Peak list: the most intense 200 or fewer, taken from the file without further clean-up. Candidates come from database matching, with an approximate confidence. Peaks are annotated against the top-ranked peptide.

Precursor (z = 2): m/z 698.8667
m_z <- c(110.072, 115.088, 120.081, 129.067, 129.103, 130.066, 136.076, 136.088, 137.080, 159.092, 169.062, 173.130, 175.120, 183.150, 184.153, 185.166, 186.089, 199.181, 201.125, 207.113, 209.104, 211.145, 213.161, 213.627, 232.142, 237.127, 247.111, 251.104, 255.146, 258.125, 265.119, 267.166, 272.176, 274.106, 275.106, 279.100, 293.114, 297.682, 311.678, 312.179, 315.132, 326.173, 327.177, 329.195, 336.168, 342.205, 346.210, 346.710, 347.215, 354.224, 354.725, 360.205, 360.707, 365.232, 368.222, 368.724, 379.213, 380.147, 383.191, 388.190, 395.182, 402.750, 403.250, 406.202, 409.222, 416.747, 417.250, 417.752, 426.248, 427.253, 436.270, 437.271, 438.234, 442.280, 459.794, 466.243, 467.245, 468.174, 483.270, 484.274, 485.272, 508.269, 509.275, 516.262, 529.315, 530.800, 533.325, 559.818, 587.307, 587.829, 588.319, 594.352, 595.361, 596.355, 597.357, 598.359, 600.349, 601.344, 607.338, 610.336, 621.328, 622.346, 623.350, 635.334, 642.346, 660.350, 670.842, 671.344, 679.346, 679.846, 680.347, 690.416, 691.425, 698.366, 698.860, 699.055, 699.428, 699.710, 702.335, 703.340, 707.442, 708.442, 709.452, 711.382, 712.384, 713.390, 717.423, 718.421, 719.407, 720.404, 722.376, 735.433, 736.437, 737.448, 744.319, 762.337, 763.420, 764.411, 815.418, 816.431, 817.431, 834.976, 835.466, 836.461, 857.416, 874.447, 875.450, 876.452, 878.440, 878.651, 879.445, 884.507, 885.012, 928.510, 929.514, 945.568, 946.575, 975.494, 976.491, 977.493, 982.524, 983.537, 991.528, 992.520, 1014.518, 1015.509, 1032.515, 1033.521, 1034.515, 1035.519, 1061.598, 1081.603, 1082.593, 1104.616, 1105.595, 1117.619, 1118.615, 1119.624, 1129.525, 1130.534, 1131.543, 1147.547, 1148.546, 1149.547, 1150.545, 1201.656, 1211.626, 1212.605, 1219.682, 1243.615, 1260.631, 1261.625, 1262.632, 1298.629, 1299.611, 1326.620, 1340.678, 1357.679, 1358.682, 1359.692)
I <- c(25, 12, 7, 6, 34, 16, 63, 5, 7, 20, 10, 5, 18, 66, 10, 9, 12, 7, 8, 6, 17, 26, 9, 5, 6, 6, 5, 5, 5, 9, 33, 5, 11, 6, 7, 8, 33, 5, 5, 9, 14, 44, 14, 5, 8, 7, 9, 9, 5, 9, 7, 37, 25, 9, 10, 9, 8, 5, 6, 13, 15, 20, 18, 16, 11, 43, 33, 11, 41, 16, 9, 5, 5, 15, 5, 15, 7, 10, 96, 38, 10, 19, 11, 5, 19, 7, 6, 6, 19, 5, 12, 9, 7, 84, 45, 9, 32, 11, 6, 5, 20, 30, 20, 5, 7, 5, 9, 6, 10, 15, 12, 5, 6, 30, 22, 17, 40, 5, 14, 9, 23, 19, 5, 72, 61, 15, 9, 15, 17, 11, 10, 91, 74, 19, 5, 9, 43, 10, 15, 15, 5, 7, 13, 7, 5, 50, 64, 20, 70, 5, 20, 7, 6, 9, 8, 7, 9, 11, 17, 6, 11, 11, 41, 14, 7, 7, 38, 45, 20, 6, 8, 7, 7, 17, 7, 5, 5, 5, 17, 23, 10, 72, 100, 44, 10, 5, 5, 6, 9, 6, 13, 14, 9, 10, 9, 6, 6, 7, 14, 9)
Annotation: 175.12 y1, 442.28 y4, 529.32 y5, 600.35 y6, 763.42 y7, 878.44 y8, 991.53 y9, 1104.62 y10, 293.11 b2, 406.20 b3, 275.11 b2-H2O, 388.19 b3-H2O, 265.12 a2, 698.86 p²⁺, 136.08 imm(Y), 137.08 imm(Y) iso1, 879.45 y8 iso1
Sequence: EYLLDYASPAVR (confidence 0.99)
Calculated monoisotopic mass: 1395.7034 Da; Precursor error: +11.0 ppm; Explained intensity: 14%; Cleavages seen: 8 of 11; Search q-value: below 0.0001; Protein match: 2-iminoacetate synthase (DEACI_0836, A0A8S0WLT5); Protein's organism: Acididesulfobacillus acetoxydans; Precursor neutral mass: 1395.719 Da
Probably co-isolated: KVHAWIPIDGTYDLGPGPR (3+), giving 329.20 y3, 365.23 b3, 426.25 y4, 436.27 b4, 483.27 y5, 596.36 y6, 622.35 b5, 711.38 y7, 735.43 b6, 874.45 y8, 945.57 b8, 975.49 y9, 1032.52 y10, 1117.62 b10, 1147.55 y11, 1260.63 y12, 1357.68 y13

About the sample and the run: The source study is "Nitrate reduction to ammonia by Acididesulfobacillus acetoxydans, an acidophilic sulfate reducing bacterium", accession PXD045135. The biological material was derived from Acididesulfobacillus acetoxydans. Cleaved with trypsin. The peptide ions were fragmented by HCD; the mass spectrometer was Orbitrap Exploris 480.